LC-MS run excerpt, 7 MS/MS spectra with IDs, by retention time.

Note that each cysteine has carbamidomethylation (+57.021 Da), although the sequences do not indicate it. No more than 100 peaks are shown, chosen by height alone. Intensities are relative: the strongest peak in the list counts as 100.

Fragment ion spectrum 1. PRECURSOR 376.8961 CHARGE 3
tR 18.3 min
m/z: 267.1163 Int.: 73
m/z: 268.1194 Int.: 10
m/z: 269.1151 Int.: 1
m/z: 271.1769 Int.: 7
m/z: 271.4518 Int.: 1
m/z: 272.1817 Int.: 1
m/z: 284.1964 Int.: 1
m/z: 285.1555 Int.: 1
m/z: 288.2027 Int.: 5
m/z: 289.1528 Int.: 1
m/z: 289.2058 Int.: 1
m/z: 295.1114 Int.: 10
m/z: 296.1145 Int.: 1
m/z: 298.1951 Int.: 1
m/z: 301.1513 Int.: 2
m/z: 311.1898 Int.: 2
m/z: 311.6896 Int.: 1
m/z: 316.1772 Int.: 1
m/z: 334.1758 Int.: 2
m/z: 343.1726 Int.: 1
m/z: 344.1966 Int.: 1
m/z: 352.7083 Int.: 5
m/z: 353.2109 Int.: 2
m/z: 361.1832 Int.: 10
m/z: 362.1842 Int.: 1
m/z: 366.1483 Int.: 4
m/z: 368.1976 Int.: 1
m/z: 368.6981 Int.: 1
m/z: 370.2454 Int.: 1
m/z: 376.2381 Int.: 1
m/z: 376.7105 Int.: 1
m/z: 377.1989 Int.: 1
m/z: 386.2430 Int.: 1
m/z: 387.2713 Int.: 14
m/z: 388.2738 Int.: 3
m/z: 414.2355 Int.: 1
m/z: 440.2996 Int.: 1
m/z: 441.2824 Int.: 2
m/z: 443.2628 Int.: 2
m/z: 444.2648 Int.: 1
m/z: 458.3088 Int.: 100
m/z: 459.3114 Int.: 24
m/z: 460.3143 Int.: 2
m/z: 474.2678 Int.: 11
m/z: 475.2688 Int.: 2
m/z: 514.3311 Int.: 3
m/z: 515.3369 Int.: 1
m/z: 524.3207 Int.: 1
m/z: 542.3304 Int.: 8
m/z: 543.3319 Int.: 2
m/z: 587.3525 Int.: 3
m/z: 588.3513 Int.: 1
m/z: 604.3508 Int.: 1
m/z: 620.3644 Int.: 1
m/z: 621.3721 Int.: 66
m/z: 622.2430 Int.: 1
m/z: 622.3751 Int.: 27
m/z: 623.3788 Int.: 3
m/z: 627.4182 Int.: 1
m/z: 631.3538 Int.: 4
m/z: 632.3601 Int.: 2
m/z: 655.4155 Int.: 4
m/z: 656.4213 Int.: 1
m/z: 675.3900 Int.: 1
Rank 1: KLSGGVLLEGR
Match confidence: highly likely, 90%
Other candidates: none close
Calculated mass: 1127.6663 Da
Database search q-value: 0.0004
Species: Myxococcus xanthus
Peak assignments: 361.1832: y3, 474.2678: y4, 587.3525: y5, 386.2430: b4, 443.2628: b5, 542.3304: b6, 655.4155: b7, 343.1726: y3-H2O, 524.3207: b6-H2O, 627.4182: a7, 362.1842: y3 isotope, 444.2648: b5 isotope, 475.2688: y4 isotope, 543.3319: b6 isotope, 588.3513: y5 isotope, 656.4213: b7 isotope

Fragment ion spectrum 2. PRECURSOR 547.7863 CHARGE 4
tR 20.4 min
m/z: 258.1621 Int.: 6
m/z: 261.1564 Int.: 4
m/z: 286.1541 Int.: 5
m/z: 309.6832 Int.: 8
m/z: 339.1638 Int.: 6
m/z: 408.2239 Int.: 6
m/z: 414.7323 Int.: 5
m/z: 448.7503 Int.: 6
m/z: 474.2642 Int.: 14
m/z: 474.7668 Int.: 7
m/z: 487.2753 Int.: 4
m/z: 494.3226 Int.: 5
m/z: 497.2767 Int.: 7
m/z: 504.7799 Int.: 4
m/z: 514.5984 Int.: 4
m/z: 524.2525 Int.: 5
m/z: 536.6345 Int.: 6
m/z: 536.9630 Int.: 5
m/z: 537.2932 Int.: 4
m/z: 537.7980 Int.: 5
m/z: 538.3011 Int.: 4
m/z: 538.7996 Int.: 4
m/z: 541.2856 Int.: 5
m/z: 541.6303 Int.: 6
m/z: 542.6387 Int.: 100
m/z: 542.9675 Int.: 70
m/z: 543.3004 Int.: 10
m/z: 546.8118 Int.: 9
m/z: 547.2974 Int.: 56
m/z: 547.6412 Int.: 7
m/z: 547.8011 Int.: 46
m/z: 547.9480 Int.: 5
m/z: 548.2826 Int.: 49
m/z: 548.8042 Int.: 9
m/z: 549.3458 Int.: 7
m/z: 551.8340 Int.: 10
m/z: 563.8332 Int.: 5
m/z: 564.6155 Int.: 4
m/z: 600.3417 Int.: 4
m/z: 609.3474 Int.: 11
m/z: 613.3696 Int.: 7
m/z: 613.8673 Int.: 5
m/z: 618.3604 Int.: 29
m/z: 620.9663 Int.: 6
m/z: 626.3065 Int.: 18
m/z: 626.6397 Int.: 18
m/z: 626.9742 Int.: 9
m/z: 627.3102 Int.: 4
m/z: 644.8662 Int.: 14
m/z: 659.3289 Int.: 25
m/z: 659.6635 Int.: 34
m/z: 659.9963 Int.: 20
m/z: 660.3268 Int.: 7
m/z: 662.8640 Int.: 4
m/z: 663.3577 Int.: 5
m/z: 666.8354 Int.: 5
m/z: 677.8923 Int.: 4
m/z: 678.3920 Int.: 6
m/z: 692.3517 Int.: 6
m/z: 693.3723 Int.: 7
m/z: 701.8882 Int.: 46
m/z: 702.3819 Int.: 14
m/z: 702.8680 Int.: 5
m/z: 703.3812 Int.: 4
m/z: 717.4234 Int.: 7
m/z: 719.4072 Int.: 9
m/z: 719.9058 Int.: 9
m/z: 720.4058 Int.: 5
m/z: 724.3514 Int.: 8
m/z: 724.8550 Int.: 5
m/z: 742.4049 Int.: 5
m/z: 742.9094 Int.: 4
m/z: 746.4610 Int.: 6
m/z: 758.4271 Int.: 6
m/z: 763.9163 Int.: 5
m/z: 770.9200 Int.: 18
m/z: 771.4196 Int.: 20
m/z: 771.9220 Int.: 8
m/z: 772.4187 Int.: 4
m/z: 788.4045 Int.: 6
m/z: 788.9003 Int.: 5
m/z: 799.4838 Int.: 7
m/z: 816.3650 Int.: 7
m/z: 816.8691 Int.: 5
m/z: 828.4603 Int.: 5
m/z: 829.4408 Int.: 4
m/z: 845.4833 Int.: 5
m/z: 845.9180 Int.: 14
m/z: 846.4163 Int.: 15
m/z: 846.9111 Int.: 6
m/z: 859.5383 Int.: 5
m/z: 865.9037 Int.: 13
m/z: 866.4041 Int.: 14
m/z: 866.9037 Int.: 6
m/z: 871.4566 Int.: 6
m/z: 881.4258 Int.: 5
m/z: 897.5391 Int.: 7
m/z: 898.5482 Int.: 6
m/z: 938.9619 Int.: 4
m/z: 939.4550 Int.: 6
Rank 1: LVVWDKDEETGAQSIRDVK
Match confidence: almost certain, 99%
Other candidates: none close
Calculated mass: 2187.1172 Da
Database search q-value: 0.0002
Species: Myxococcus xanthus
Peak assignments: 717.4234: y6, 845.4833: y7, 487.2753: y9++, 537.7980: y10++, 666.8354: y12++, 724.3514: y13++, 788.4045: y14++, 845.9180: y15++, 938.9619: y16++, 626.3065: y16+++, 659.3289: y17+++, 692.3517: y18+++, 613.3696: y5-NH3, 828.4603: y7-NH3, 414.7323: y7-NH3++, 538.3011: y10++ isotope, 538.7996: y10++ 2nd isotope, 626.6397: y16+++ isotope, 626.9742: y16+++ 2nd isotope, 627.3102: y16+++ 3rd isotope, 659.6635: y17+++ isotope, 659.9963: y17+++ 2nd isotope, 660.3268: y17+++ 3rd isotope, 724.8550: y13++ isotope, 788.9003: y14++ isotope, 846.4163: y15++ isotope, 846.9111: y15++ 2nd isotope, 939.4550: y16++ isotope
Another precursor seems to contribute: QINADDKLKPIFGGK, 3+, precursor 548.64. Ions: 261.1564: y3, 408.2239: y4, 618.3604: y6, 746.4610: y7, 859.5383: y8

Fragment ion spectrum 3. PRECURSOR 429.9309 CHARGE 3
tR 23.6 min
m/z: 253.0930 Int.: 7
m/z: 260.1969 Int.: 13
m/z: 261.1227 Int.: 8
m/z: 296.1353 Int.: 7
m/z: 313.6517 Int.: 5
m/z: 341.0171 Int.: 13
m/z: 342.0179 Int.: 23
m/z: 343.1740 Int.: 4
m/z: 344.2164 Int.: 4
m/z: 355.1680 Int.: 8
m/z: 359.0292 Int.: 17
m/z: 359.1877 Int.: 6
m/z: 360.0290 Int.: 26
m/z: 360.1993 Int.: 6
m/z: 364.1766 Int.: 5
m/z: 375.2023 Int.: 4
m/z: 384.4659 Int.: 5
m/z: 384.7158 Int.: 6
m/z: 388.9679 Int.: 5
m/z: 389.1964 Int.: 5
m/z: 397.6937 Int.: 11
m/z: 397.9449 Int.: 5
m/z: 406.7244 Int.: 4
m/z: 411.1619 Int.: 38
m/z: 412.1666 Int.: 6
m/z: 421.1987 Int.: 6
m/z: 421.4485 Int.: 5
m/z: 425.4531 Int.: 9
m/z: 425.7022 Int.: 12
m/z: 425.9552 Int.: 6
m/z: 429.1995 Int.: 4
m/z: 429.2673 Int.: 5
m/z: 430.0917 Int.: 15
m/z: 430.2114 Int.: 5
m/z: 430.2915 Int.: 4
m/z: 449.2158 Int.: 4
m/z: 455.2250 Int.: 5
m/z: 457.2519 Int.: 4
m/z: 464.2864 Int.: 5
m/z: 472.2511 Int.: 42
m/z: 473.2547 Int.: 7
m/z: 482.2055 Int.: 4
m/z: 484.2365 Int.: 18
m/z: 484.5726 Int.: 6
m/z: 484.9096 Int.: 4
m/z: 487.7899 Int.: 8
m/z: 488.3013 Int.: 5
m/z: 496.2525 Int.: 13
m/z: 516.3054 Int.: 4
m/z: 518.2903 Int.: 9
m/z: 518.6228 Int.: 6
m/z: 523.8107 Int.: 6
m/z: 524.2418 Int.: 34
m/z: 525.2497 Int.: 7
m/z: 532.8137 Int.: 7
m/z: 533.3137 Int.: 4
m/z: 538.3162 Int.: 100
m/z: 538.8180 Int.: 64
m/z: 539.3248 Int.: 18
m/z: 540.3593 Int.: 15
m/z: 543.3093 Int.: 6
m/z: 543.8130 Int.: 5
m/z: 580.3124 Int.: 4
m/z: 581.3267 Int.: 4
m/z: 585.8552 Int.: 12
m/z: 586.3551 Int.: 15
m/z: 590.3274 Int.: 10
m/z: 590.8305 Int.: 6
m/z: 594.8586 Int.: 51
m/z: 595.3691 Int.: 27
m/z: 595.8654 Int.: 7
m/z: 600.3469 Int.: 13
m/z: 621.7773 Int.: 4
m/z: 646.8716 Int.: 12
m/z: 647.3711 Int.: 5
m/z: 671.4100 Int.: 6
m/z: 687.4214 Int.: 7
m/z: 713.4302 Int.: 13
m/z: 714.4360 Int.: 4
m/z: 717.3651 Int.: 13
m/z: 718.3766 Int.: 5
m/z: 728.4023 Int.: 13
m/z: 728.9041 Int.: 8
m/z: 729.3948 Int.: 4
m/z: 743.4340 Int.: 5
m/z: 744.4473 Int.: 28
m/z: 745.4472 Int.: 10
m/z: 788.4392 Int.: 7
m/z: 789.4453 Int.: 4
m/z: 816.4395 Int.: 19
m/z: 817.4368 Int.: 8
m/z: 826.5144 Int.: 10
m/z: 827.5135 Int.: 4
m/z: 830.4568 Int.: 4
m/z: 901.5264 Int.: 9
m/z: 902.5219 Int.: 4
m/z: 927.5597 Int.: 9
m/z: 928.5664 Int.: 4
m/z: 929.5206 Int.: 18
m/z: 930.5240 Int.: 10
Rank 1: VLTFRPSQVLK
Match confidence: almost certain, 99%
Other candidates: none close
Calculated mass: 1286.7711 Da
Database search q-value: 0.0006
Species: Myxococcus xanthus
Peak assignments: 260.1969: y2, 671.4100: y6, 487.7899: y8++, 538.3162: y9++, 594.8586: y10++, 929.5206: b8, 585.8552: y10-H2O++, 600.3469: b5-NH3, 901.5264: a8, 538.8180: y9++ isotope, 539.3248: y9++ 2nd isotope, 586.3551: y10-H2O++ isotope, 902.5219: a8 isotope, 930.5240: b8 isotope
Another precursor seems to contribute: SHADLAPYIDHTLLKPEAR, 5+, precursor 430.23. Ions: 296.1353: b3, 411.1619: b4, 472.2511: y4, 713.4302: y6, 826.5144: y7, 927.5597: y8

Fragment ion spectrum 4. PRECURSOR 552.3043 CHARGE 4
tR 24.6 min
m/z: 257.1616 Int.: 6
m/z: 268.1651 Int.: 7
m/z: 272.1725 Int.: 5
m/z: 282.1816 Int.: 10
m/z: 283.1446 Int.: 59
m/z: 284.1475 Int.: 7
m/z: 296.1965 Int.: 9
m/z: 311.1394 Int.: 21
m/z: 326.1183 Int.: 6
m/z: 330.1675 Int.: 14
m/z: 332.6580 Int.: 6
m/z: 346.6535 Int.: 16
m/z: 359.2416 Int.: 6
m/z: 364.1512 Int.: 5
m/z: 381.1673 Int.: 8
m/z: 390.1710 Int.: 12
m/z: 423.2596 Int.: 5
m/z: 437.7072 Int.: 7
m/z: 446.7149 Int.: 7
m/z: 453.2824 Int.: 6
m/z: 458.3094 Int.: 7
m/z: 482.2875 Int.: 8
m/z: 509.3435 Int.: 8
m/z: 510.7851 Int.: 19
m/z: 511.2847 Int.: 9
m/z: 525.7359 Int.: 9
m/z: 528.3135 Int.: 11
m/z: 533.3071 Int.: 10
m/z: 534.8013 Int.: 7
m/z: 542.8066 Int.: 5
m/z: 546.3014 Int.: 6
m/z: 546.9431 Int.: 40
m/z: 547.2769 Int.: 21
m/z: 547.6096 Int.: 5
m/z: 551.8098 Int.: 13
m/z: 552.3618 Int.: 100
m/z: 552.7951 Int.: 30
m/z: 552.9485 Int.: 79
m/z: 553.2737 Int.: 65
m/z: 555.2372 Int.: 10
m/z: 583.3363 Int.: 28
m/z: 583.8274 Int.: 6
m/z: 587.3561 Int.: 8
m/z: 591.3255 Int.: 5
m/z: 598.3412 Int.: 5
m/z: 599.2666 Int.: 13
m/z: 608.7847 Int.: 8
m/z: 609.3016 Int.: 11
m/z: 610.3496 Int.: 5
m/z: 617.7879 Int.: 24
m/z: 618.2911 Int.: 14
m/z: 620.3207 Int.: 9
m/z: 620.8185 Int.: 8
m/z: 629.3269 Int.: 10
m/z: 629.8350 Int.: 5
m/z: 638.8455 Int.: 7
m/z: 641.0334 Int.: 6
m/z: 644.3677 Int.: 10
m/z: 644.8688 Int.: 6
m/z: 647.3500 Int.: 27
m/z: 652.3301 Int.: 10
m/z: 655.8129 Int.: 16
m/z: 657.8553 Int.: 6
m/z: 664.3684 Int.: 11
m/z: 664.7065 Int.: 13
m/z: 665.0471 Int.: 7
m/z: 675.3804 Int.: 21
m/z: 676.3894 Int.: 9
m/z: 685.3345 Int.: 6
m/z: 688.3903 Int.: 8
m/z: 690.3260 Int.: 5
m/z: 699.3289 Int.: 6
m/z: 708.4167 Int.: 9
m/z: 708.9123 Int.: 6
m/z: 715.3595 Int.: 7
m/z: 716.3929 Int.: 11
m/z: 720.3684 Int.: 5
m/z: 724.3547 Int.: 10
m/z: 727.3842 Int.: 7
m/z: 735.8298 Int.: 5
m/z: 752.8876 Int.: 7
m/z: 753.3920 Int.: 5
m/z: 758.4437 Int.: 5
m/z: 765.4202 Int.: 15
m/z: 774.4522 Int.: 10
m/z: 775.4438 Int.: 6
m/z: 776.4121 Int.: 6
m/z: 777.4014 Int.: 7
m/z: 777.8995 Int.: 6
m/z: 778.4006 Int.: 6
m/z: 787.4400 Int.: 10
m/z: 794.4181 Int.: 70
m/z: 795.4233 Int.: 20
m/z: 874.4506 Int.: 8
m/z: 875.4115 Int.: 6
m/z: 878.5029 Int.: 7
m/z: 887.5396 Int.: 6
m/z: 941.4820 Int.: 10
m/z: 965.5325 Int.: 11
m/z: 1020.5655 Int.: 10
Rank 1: SGAAEYLVKPVAPEALQHAVR
Match confidence: highly likely, 90%
Other candidates: none close
Calculated mass: 2205.1906 Da
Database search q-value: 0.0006
Species: Myxococcus xanthus
Peak assignments: 482.2875: y4, 610.3496: y5, 1020.5655: y9, 510.7851: y9++, 546.3014: y10++, 644.3677: y12++, 708.4167: y13++, 664.3684: y18+++, 257.1616: y2-NH3, 511.2847: y9++ isotope, 644.8688: y12++ isotope, 664.7065: y18+++ isotope, 665.0471: y18+++ 2nd isotope, 708.9123: y13++ isotope
Another precursor seems to contribute: YFFNSSIAR, 2+, precursor 552.78. Ions: 311.1394: b2, 359.2416: y3, 533.3071: y5, 647.3500: y6, 794.4181: y7, 941.4820: y8

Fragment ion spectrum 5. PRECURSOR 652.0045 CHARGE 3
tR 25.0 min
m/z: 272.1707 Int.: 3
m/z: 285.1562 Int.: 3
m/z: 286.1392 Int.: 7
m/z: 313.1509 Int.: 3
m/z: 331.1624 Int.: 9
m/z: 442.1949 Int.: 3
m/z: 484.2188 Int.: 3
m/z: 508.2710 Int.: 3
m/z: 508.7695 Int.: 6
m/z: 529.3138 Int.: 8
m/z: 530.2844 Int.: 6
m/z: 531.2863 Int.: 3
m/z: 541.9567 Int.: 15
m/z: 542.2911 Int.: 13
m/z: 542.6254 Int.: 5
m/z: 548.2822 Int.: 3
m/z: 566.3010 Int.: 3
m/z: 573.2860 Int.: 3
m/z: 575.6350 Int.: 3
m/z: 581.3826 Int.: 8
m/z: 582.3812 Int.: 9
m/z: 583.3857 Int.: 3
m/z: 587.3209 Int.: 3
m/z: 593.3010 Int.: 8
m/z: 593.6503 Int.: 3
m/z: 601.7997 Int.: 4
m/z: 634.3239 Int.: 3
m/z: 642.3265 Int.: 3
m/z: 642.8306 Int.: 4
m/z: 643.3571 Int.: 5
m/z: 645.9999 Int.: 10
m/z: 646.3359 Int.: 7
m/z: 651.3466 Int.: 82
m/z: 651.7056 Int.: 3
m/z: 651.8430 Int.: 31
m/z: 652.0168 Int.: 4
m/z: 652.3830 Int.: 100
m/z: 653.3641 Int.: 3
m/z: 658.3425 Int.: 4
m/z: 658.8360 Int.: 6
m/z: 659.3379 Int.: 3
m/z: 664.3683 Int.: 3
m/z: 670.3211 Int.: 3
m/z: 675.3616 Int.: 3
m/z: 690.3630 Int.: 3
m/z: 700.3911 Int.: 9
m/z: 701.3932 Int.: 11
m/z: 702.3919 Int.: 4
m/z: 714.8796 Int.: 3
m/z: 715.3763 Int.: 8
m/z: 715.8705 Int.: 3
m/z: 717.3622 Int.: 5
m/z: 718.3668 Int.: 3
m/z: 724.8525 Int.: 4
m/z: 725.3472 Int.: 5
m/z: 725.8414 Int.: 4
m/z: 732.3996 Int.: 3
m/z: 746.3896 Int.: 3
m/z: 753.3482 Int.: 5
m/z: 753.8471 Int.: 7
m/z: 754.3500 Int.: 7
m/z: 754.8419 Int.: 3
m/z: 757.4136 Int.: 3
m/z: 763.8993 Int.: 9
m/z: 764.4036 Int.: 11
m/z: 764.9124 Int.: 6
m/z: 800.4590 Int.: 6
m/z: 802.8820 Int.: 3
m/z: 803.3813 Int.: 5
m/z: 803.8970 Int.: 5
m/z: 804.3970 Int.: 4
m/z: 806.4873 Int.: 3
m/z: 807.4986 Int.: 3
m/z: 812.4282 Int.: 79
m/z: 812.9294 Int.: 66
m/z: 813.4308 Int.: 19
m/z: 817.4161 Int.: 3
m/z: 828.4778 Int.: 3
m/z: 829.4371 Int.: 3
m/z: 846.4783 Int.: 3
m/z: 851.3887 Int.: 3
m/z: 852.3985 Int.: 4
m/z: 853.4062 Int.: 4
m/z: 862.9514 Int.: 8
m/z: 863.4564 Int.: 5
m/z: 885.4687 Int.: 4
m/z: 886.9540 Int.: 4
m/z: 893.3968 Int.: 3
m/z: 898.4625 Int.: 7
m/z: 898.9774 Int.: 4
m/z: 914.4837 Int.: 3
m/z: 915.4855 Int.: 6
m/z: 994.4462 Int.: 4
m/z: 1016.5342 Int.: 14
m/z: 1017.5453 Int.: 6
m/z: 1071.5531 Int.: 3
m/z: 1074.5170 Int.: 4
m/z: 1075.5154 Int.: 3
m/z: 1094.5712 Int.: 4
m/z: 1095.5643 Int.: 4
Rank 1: GTATPFERPPELEPSLGR
Match confidence: almost certain, 99%
Other candidates: none close
Calculated mass: 1952.9956 Da
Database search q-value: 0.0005
Species: Myxococcus xanthus
Peak assignments: 529.3138: y5, 658.3425: y6, 1094.5712: y10, 690.3630: y12++, 763.8993: y13++, 812.4282: y14++, 862.9514: y15++, 575.6350: y15+++, 898.4625: y16++, 331.1624: b4, 803.8970: y14-NH3++, 313.1509: b4-H2O, 853.4062: b16-NH3++, 645.9999: precursor-H2O+++, 646.3359: precursor-H2O+++ isotope, 764.4036: y13++ isotope, 764.9124: y13++ 2nd isotope, 804.3970: y14-NH3++ isotope, 812.9294: y14++ isotope, 813.4308: y14++ 2nd isotope, 863.4564: y15++ isotope

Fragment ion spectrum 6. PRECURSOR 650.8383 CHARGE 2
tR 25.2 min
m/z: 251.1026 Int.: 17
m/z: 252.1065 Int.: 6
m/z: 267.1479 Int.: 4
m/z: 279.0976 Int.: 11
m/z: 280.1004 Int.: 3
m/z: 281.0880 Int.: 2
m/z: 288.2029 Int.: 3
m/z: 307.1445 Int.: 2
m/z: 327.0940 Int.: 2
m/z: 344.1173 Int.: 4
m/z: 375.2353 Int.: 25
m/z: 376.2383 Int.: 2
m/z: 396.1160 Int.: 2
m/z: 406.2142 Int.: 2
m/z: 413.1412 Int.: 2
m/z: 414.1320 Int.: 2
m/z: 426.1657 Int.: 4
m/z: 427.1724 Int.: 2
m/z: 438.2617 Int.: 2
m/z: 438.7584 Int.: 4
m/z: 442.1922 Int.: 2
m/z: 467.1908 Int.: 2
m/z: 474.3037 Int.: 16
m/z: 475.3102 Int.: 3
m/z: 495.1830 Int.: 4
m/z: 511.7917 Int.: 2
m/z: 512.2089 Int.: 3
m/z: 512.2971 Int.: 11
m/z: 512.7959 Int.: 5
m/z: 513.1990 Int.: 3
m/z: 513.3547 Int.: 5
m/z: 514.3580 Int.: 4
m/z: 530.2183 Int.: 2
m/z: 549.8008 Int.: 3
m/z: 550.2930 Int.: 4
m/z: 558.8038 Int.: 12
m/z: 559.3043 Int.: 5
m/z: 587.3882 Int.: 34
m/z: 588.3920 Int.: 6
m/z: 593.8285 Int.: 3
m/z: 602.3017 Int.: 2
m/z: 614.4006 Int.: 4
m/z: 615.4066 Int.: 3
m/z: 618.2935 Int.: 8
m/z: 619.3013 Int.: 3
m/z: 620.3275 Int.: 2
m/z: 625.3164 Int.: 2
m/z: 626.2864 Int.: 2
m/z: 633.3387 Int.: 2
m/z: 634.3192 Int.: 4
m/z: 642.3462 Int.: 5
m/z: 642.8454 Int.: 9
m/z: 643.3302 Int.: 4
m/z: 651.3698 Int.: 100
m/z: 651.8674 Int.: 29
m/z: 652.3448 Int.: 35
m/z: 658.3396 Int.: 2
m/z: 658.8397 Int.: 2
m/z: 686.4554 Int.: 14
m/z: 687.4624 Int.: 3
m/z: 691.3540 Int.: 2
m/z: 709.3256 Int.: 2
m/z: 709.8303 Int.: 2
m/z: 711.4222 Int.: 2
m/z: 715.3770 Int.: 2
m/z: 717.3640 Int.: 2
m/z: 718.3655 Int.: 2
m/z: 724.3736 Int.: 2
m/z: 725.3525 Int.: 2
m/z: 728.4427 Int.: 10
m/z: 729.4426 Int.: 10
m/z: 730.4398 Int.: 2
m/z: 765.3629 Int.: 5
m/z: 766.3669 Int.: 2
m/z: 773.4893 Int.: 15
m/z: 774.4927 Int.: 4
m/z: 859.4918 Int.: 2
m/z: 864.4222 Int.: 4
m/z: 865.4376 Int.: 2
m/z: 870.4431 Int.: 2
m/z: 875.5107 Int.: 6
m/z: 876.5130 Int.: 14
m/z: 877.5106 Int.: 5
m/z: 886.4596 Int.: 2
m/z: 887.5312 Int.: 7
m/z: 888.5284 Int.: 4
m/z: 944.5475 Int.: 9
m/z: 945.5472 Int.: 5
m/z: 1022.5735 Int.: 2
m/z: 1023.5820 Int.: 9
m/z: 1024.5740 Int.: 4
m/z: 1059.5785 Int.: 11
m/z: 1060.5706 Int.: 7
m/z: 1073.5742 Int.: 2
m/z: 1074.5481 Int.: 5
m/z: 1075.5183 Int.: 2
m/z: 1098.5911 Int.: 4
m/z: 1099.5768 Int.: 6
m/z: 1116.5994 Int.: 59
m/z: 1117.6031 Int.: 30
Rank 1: DYFFNTPLKR
Match confidence: highly likely, 90%
Other candidates: none close
Calculated mass: 1299.6612 Da
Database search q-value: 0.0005
Species: Myxococcus xanthus
Peak assignments: 513.3547: y4, 614.4006: y5, 728.4427: y6, 875.5107: y7, 438.2617: y7++, 1022.5735: y8, 511.7917: y8++, 279.0976: b2, 426.1657: b3, 711.4222: y6-NH3, 251.1026: a2, 252.1065: a2 isotope, 280.1004: b2 isotope, 427.1724: b3 isotope

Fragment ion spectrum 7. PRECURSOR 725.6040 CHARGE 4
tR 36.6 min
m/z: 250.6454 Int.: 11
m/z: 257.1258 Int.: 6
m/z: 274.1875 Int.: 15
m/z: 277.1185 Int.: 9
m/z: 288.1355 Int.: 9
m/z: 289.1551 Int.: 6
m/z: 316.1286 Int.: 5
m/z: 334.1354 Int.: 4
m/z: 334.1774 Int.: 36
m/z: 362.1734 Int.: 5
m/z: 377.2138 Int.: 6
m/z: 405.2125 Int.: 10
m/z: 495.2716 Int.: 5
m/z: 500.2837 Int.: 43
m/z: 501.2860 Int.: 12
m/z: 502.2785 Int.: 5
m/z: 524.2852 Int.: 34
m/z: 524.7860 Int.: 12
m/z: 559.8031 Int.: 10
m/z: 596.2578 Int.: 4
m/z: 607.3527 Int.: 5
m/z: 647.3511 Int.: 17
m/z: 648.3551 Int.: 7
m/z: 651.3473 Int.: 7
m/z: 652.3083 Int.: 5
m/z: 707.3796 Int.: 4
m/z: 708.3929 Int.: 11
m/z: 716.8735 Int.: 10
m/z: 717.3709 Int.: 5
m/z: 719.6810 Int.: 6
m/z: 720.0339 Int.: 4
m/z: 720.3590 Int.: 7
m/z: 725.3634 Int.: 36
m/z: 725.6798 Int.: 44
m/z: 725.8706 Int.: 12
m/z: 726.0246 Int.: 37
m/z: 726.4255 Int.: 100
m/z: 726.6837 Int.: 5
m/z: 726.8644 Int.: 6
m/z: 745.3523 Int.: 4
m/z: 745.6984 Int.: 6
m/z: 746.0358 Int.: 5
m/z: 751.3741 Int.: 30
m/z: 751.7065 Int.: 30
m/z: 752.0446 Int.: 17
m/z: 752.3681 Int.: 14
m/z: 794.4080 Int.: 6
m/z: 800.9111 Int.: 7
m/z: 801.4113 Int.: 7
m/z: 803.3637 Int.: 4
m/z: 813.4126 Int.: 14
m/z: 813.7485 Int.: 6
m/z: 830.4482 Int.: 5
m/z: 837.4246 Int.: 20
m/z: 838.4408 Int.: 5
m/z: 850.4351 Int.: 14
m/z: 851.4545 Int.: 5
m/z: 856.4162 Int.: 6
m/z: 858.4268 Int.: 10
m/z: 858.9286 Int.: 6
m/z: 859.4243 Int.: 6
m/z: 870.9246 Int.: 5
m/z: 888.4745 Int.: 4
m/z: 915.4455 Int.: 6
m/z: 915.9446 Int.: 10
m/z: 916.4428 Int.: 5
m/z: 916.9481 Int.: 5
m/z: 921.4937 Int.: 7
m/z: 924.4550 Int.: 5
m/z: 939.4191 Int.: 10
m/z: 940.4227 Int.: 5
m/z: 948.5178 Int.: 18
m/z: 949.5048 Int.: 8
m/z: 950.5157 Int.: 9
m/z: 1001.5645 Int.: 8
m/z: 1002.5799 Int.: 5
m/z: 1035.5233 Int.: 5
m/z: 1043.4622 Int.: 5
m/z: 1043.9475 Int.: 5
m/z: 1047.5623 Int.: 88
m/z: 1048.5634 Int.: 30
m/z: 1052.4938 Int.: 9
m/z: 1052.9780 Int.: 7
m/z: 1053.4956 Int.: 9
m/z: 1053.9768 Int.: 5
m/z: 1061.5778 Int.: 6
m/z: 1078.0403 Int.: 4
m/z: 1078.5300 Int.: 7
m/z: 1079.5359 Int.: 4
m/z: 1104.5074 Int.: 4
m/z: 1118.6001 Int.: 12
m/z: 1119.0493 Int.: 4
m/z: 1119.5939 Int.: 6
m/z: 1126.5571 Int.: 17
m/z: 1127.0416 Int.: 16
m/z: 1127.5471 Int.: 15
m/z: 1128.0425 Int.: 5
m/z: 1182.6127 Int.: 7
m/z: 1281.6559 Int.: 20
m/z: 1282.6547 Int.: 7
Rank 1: EGFEGKPPDLNDWTDHLSTLFPEVR
Match confidence: almost certain, 99%
Other candidates: none close
Calculated mass: 2898.3824 Da
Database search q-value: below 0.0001
Species: Myxococcus xanthus
Peak assignments: 274.1875: y2, 500.2837: y4, 250.6454: y4++, 647.3511: y5, 948.5178: y8, 800.9111: y13++, 858.4268: y14++, 915.4455: y15++, 1078.0403: y18++, 1126.5571: y19++, 751.3741: y19+++, 334.1354: b3, 745.3523: b7, 1127.0416: b20++, 316.1286: b3-H2O, 939.4191: b9-H2O, 1052.4938: b10-H2O, 501.2860: y4 isotope, 648.3551: y5 isotope, 751.7065: y19+++ isotope, 752.0446: y19+++ 2nd isotope, 801.4113: y13++ isotope, 858.9286: y14++ isotope, 859.4243: y14++ 2nd isotope, 915.9446: y15++ isotope, 916.4428: y15++ 2nd isotope, 916.9481: y15++ 3rd isotope, 940.4227: b9-H2O isotope, 1053.4956: b10-H2O isotope, 1127.5471: b20++ isotope, 1128.0425: b20++ 2nd isotope
Another precursor seems to contribute: AVYAPIWEAYLR, 2+, precursor 726.39. Ions: 334.1774: b3, 405.2125: b4, 651.3473: y5, 837.4246: y6, 950.5157: y7, 1047.5623: y8, 1118.6001: y9

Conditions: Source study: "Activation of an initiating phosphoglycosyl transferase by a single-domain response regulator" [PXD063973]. The sample is from Myxococcus xanthus DK 1622. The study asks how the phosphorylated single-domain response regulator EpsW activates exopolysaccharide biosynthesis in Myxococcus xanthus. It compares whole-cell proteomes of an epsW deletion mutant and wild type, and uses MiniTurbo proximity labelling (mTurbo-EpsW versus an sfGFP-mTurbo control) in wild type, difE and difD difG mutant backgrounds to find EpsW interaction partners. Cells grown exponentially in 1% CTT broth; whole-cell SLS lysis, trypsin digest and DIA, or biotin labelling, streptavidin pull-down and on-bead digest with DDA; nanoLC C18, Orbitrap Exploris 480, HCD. enzyme=trypsin. Tandem mass spectra were obtained on Orbitrap Exploris 480 by means of HCD fragmentation.